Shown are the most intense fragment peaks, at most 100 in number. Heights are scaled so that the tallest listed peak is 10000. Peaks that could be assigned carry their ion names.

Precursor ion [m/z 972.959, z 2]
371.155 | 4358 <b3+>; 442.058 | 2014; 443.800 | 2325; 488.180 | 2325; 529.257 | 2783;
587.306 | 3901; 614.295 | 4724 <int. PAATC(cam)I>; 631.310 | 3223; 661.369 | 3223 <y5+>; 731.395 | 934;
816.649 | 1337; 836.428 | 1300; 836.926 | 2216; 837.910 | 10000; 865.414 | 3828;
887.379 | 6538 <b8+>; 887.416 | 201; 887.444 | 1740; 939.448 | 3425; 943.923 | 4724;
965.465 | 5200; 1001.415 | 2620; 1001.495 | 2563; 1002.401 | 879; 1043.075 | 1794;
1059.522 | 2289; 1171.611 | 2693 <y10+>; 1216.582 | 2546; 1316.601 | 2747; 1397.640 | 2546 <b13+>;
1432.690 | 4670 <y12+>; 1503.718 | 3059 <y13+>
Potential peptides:
  (cam)-SEPAATC(cam)INGPEIC(cam)LQK [75%]
  none of these [25%]
Precursor neutral mass: 1943.903 Da

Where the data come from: Sample organism: Mus musculus. Experimental condition: method: nanoLC-MS/MS, timsTOF Pro. The peptides come from proteins digested with trypsin.